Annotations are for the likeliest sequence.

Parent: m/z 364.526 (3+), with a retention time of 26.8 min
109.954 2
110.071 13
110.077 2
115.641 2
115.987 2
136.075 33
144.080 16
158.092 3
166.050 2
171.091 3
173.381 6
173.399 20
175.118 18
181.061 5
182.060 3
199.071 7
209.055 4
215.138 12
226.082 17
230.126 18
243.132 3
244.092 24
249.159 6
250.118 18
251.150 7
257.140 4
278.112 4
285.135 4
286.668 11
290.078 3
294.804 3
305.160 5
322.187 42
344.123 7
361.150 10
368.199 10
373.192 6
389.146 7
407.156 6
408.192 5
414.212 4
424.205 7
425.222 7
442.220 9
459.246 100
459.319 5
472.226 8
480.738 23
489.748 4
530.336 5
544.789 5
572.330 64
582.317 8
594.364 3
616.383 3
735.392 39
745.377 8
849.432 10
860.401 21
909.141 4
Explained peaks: 175.118 [y1], 322.187 [y2], 459.246 [y3], 230.126 [y3²⁺], 572.330 [y4], 286.668 [y4²⁺], 735.392 [y5], 368.199 [y5²⁺], 849.432 [y6], 425.222 [y6²⁺], 489.748 [y7²⁺], 243.132 [b2], 158.092 [y1-NH3], 305.160 [y2-NH3], 442.220 [y3-NH3], 480.738 [y7-H2O²⁺], 215.138 [a2], 226.082 [EN-H2O internal], 244.092 [EN internal], 250.118 [NY-CO internal], 251.150 [LH internal], 257.140 [HF-CO internal], 278.112 [NY internal], 285.135 [HF internal], 389.146 [ENY-H2O internal], 407.156 [ENY internal], 414.212 [YLH internal], 110.071 [Imm-H], 136.075 [Imm-Y]
First choice: IENYLHFR (confident, 99%)
Chemical formula: C51H74N14O13 | Bonds covered: 7 of 7 | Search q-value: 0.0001 | Precursor neutral mass: 1090.556 Da

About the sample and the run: Taxon: Ferrimicrobium acidiphilum DSM 19497. Protease for the digest: trypsin. Instrument and fragmentation method: Orbitrap Fusion, HCD.